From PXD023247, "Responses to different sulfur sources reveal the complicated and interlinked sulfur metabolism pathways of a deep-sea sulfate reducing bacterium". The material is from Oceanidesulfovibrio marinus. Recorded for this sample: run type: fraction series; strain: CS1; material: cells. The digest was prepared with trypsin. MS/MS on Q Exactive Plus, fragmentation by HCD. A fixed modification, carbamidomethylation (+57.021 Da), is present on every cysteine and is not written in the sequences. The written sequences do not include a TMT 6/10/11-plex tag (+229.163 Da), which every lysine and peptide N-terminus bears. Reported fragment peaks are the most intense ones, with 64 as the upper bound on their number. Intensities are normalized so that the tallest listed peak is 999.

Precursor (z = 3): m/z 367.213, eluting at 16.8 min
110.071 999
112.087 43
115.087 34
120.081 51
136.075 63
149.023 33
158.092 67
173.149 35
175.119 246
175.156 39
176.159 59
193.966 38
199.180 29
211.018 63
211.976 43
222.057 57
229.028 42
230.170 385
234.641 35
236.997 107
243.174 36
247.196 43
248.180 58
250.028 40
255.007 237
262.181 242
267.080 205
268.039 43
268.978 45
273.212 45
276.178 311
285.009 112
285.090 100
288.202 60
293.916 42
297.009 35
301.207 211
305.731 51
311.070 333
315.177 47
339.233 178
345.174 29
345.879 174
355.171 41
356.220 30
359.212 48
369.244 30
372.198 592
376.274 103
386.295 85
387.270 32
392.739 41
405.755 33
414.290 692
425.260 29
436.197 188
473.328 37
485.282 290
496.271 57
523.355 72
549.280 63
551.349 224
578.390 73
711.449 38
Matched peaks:
  175.119 y1
  436.197 y4
  549.280 y5
  301.207 b1
  414.290 b2
  551.349 b3
  276.178 b3^2+
  158.092 y1-17
  315.177 y3-64
  372.198 y4-64
  485.282 y5-64
  273.212 a1
  386.295 a2
  523.355 a3
  345.879 p-64^3+
  110.071 imm(H)
  112.087 imm(R-17)
  230.170 whole tag
Call: ALHLGGM[Oxidation]R
Chance of being right: 0.98
Calculated monoisotopic mass: 1098.6171 Da
Share of listed intensity explained: 60%
Bonds covered: 5 of 7